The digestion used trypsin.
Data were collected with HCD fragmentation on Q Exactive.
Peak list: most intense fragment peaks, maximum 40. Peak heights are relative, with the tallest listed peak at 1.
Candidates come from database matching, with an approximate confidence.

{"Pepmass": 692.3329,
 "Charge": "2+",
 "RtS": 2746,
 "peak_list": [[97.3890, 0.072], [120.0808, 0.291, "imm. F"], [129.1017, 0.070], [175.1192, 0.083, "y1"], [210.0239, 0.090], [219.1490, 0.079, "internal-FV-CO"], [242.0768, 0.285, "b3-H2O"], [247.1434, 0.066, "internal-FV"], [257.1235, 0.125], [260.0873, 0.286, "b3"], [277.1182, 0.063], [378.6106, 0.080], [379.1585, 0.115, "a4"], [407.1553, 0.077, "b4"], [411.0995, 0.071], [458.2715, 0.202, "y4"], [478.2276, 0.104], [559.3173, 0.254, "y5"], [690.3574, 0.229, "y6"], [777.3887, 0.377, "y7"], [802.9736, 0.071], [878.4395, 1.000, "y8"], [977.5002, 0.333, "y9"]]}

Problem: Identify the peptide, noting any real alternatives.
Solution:
1. GSDFVTSMTPVSR	0.99

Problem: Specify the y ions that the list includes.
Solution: y1, y4, y5, y6, y7, y8 and y9.

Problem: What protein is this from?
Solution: Putative serine/threonine-protein kinase YPL150W (YPL150W, Q12152), residues 414 to 426.

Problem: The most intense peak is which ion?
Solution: The ion observed at m/z 878.4395 is y8. It represents the last 8 residues (TSMTPVSR), charge 1+.